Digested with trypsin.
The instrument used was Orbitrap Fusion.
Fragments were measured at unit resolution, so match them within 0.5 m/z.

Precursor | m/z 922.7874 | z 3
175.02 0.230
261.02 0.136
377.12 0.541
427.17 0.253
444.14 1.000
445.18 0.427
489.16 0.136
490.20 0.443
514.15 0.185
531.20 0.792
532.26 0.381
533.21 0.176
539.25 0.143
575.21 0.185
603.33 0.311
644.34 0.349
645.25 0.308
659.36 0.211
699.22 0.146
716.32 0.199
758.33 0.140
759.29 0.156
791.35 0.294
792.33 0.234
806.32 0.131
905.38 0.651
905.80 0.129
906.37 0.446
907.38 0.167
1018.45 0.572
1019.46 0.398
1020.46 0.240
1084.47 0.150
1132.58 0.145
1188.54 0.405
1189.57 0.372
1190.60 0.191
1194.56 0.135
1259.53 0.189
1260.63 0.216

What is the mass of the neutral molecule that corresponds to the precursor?
2765.340 Da, calculated as (m/z − 1.00728) × 3.

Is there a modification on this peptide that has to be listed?
Yes. Modification(s): oxidation on M3.

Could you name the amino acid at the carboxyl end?
Arginine, written R.

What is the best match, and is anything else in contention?
NDM(+15.99)LILASSGTGAMEAGIINFLSPGDR (0.99)

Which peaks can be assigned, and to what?
y4+ 444.14
y5+ 531.20
y8+ 905.38
y9+ or b10+ 1018.45
b3+ 377.12
b4+ 490.20
y11+ 1188.54
y11+ M+1 1189.57
y6+ 644.34
b5+ 603.33
y7+ 791.35
y4-NH3+ 427.17
y1+ 175.02
y25-NH3++ or y25-H2O++ 1260.63
b6+ 716.32
y12+ 1259.53
y5-NH3+ 514.15
a5+ 575.21
a7+ 759.29
b6-NH3+ 699.22

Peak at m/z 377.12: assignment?
That's b3+ at m/z 377.12, in other words the first 3 residues (NDM), charge 1+.

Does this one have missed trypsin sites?
There are none.